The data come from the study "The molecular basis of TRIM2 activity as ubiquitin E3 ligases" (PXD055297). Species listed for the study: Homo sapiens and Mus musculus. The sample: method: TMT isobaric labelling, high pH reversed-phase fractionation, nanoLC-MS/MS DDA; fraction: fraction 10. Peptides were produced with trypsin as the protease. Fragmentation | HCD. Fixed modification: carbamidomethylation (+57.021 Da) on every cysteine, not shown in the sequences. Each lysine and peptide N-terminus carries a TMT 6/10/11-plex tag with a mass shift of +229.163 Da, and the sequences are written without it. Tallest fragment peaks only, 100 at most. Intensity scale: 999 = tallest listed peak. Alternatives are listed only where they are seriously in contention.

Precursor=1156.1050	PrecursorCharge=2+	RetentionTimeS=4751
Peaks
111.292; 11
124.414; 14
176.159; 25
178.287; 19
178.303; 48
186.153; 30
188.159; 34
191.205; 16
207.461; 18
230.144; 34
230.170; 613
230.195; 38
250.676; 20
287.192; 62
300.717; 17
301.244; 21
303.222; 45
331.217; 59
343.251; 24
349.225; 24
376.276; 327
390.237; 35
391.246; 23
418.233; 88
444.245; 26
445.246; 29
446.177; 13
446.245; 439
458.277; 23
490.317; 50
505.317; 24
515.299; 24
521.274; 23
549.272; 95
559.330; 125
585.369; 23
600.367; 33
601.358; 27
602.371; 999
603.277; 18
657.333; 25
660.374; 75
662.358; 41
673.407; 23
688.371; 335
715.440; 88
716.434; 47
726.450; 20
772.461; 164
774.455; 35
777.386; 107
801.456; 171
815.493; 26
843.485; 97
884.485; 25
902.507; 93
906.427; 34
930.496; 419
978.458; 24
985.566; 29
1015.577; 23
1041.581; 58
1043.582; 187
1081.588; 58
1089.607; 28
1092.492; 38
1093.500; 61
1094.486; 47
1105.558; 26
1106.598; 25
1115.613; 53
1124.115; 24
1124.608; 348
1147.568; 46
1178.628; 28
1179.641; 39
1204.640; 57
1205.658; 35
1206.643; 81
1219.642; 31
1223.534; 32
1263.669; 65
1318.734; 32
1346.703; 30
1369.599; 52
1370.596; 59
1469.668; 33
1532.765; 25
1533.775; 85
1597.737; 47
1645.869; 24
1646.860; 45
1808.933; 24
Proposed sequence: TDIELEIYGM[+15.9949]EGIPEK (confidence 0.99)
Mods: oxidation on M10
Formula: C97[13C]8H169N19[15N]2O34S
Monoisotopic mass: 2310.2071 Da
Peak identities: 230.170: whole tag, 303.222: a1, 331.217: b1, 376.276: y1, 446.245: b2, 505.317: y2, 559.330: b3, 602.371: y3, 660.374: a4, 688.371: b4, 801.456: b5, 884.485: y6-NH3, 902.507: a6, 930.496: b6, 1041.581: y8-CH4SO, 1043.582: b7, 1124.115: parent-CH4SO^2+, 1204.640: y9-CH4SO, 1206.643: b8, 1263.669: b9, 1346.703: b10-CH4SO, 1532.765: b12-CH4SO
Probably co-isolated: GMMIDEADEFVAGPQNK (2+, m/z 1155.58): 418.233: b2, 490.317: y2, 549.272: b3, 662.358: b4, 777.386: b5, 843.485: y6, 906.427: b6, 1092.492: b8, 1533.775: y12